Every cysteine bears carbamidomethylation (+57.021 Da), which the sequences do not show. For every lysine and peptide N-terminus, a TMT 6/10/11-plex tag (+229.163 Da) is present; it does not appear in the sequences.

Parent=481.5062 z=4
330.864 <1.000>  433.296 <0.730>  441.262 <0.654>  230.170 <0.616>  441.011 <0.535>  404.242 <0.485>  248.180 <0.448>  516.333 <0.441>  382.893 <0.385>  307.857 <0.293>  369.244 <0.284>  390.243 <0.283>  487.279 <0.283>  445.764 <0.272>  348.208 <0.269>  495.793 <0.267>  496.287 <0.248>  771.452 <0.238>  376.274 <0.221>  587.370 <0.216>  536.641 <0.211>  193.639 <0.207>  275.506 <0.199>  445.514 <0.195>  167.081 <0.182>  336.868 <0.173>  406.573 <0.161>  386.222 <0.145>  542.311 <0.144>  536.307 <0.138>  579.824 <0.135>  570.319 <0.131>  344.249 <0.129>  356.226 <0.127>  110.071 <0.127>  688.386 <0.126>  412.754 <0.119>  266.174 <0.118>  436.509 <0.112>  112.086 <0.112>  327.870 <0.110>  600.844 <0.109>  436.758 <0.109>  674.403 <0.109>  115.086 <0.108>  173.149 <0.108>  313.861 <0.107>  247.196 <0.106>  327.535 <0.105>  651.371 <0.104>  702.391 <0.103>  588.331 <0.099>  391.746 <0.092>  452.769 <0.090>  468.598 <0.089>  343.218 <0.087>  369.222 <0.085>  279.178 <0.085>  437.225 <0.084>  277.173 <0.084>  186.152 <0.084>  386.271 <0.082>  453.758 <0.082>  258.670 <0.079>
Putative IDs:
  RPAGGRPS(ph)PSAM(ox)GK (prob. 95%)
Mods: phosphorylation on S8 and oxidation on M12
Calculated monoisotopic mass: 1921.9963 Da
Mass error: -0.3 ppm
Backbone bonds with an ion: 6 of 13
Species: Homo sapiens
Precursor neutral mass: 1921.996 Da
Order not shown by the fragments: P2-R6, S8-S10, A11-M12
Matched peaks: Imm-R-NH3 112.086, b(1) 2+ 193.639, tag ion 230.170, b(6) 3+ 275.506, b(7) 3+ 307.857, y(1) 376.274, b(1) 386.271, b(6)-NH3 2+ 404.242, b(6) 2+ 412.754, y(2) 433.296, b(7)-NH3 2+ 452.769, b(8)-H3PO4 2+ 495.793, y(3)-CH4SO 516.333, y(4)-CH4SO 587.370, y(4) 651.371, y(5)-CH4SO 674.403, y(6)-CH4SO 771.452

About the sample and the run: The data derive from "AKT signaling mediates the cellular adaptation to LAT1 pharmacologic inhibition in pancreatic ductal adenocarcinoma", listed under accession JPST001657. In terms of species, the sample is from Homo sapiens. Protein digestion was performed with trypsin. Instrument = Q Exactive.